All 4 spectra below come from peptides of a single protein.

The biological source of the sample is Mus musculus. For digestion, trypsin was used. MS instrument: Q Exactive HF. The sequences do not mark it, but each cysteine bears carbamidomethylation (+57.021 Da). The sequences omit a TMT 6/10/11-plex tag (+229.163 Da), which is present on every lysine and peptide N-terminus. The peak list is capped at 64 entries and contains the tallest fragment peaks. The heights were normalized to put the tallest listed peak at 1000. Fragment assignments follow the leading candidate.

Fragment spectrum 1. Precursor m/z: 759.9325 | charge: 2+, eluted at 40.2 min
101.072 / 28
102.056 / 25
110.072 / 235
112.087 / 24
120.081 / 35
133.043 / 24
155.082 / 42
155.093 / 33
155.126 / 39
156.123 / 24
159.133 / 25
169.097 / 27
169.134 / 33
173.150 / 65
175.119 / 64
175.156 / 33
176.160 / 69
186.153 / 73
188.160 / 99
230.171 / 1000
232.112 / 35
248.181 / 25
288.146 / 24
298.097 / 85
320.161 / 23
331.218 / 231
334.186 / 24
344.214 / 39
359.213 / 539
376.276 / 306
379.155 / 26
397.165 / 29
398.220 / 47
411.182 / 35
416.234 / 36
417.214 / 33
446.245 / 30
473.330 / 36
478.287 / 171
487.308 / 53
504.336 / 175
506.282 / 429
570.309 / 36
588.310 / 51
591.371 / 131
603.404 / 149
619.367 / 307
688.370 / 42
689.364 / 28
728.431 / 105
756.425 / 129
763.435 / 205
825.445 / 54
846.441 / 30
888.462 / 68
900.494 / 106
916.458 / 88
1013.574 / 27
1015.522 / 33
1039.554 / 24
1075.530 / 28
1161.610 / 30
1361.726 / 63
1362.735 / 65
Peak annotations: y1 +K = 376.276; y2 +Q = 504.336; y3 +V = 603.404; y4 +C = 763.435; y5 +H = 900.494; y6 +L = 1013.574; b1 +E = 359.213; b2 +F = 506.282; b3 +L = 619.367; b4 +H = 756.425; b5 +C = 916.458; b6 +V = 1015.522; y2-NH3 = 487.308; a1 = 331.218; a2 = 478.287; a3 = 591.371; a4 = 728.431; a5 = 888.462; HC internal = 298.097; HCV internal = 397.165; FLH internal = 398.220; LHC internal = 411.182; imm Q = 101.072; imm E = 102.056; imm H = 110.072; imm F = 120.081; imm C(cam) = 133.043; whole tag = 230.171
Match: EFLHCVQK
Confidence: very strong

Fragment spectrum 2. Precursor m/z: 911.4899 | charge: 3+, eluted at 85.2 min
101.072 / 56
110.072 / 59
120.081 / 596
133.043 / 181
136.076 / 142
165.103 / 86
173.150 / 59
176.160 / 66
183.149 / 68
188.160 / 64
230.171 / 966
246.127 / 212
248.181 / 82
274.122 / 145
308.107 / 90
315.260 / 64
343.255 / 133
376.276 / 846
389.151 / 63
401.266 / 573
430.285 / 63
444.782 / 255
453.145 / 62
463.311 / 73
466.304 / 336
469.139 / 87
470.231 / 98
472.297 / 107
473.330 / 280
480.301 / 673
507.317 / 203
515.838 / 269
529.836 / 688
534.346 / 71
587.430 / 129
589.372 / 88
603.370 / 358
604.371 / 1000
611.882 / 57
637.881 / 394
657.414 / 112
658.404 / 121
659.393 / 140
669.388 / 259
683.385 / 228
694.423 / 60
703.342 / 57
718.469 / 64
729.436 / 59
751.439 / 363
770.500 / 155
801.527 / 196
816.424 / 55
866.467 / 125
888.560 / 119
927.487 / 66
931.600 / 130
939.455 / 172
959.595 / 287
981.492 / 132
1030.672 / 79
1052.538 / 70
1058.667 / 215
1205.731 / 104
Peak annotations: y1 +K = 376.276; y2 +M = 507.317; y3 +P = 604.371; y4 +F = 751.439; y5 +D = 866.467; y6 +D = 981.492; b1 +K = 587.430; b3 +VD = 801.527; b3^2 = 401.266; b4 +S = 888.560; b4^2 = 444.782; b5 +A = 959.595; b5^2 = 480.301; b6 +V = 1058.667; b6^2 = 529.836; b7 +F = 1205.731; b7^2 = 603.370; b8^2 +C = 683.385; a5 = 931.600; a6 = 1030.672; CL-CO internal = 246.127; CL internal = 274.122; FC internal = 308.107; CLD internal = 389.151; imm F = 120.081; imm C(cam) = 133.043; whole tag = 230.171
Match: KVDSAVFCLCLDDFPMK
Confidence: very strong

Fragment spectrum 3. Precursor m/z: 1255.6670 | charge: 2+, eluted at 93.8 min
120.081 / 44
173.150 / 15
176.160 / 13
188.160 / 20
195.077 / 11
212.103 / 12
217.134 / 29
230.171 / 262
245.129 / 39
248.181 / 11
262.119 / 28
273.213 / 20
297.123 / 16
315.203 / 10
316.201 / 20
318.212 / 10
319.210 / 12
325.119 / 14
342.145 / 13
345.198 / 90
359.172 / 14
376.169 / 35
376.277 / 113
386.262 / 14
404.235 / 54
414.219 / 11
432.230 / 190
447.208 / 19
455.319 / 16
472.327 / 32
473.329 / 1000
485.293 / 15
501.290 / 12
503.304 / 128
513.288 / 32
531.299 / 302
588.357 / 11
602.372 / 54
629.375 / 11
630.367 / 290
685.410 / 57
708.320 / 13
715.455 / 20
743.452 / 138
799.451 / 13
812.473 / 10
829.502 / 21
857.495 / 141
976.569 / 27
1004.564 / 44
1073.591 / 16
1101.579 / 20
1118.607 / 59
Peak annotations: y1 +K = 376.277; y2 +P = 473.329; y3 +D = 588.357; y4 +P = 685.410; y5 +N = 799.451; b1 +D = 345.198; b2 +S = 432.230; b3 +V = 531.299; b4 +V = 630.367; b5 +L = 743.452; b6 +N = 857.495; b7 +F = 1004.564; b8 +N = 1118.607; y2-H2O = 455.319; b2-H2O = 414.219; b3-H2O = 513.288; b8-NH3 = 1101.579; a2 = 404.235; a3 = 503.304; a4 = 602.372; a5 = 715.455; a6 = 829.502; a7 = 976.569; NP internal = 212.103; PF-CO internal = 217.134; PF internal = 245.129; NF internal = 262.119; FNP internal = 359.172; PFM internal = 376.169; PFMA internal = 447.208; PFMAFN internal = 708.320; imm F = 120.081; whole tag = 230.171
Match: DSVVLNFNPFMAFNPDPK
Confidence: very strong

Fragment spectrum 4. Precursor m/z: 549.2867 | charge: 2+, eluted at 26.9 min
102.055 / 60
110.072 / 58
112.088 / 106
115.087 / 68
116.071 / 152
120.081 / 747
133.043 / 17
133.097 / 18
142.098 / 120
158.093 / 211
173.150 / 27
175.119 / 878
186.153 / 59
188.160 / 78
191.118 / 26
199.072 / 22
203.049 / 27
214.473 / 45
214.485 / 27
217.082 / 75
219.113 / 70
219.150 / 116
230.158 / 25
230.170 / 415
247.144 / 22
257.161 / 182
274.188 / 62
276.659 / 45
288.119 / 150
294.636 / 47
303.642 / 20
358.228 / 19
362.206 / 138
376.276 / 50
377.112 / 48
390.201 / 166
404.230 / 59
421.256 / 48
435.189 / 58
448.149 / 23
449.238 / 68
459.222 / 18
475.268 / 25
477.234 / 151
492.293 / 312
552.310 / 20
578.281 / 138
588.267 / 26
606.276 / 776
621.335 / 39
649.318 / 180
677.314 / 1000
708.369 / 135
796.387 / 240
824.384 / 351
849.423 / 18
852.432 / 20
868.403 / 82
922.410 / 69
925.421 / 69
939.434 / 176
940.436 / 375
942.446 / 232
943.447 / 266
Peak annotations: y1 +R = 175.119; y2 +V = 274.188; y3 +F = 421.256; y4 +A = 492.293; y5 +E = 621.335; y6 +S = 708.369; b1 +C = 390.201; b2 +S = 477.234; b3 +E = 606.276; b4 +A = 677.314; b5 +F = 824.384; y1-NH3 = 158.093; y2-NH3 = 257.161; y3-NH3 = 404.230; y4-NH3 = 475.268; b2-H2O = 459.222; b3-H2O = 588.267; a1 = 362.206; a2 = 449.238; a3 = 578.281; a4 = 649.318; a5 = 796.387; AF-CO internal = 191.118; SE-H2O internal = 199.072; SE internal = 217.082; AF internal = 219.113; FV-CO internal = 219.150; FV internal = 247.144; SEA internal = 288.119; SEAF internal = 435.189; imm E = 102.055; imm R-NH3 = 112.088; imm F = 120.081; imm C(cam) = 133.043; whole tag = 230.170
Match: CSEAFVR
Confidence: very strong

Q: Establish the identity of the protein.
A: Carnitine O-palmitoyltransferase 2, mitochondrial (Cpt2, P52825).

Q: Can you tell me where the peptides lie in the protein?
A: DSVVLNFNPFMAFNPDPK (125-142), KVDSAVFCLCLDDFPMK (317-333), CSEAFVR (512-518), EFLHCVQK (635-642).

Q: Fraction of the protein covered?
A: Coverage 8% (50/658 residues).